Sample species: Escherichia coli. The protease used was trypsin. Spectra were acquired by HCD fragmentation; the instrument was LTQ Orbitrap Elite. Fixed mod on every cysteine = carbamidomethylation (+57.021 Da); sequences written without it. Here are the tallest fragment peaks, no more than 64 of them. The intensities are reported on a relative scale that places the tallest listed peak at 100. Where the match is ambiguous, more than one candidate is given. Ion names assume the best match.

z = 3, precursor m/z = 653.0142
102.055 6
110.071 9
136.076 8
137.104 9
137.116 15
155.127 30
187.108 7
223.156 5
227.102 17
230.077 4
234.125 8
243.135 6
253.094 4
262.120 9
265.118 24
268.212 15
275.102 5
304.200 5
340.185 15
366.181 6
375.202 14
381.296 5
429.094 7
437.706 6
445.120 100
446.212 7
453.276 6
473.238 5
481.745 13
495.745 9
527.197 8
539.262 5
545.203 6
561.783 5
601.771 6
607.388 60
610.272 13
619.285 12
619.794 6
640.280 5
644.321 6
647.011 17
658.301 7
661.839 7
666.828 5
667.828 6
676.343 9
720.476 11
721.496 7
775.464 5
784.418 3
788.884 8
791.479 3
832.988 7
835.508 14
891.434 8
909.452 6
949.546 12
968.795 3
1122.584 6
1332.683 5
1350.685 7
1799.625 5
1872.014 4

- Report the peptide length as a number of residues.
  Number of residues: 16.

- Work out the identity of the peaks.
  155.127: y1 +K[+8.0142], 268.212: y2 +L, 381.296: y3 +L, 607.388: y5 +PE, 304.200: y5^2+, 720.476: y6 +L, 835.508: y7 +D, 949.546: y8 +N, 775.464: y13^2+, 545.203: b4, 619.285: b10^2+, 788.884: b13^2+ +LPE, 137.116: y1-H2O, 275.102: b2-H2O, 527.197: b4-H2O, 640.280: b5-H2O, 446.212: b7-H2O^2+, 495.745: b8-H2O^2+, 610.272: b10-H2O^2+, 666.828: b11-H2O^2+, 102.055: a1, 265.118: a2, 647.011: prec-H2O^3+, 227.102: PE internal, 230.077: ND internal, 243.135: EL internal, 253.094: DH internal, 340.185: LPE internal, 366.181: DHI internal, 453.276: LPEL internal, 110.071: imm. H, 136.076: imm. Y

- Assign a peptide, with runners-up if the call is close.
  EYDHIK[+8.0142]DVNDLPELLK[+8.0142]
Confidence in the match: 0.99
Not ruled out: none close

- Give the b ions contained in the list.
  b4, b10 and b13.

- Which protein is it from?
  Inorganic pyrophosphatase (ppa, P0A7B0), residues 117 to 132.

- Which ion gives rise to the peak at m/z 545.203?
  At m/z 545.203: b4, corresponding to the first 4 residues (EYDH), charge 1+.

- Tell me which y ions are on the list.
  y1, y2, y3, y5, y6, y7, y8 and y13.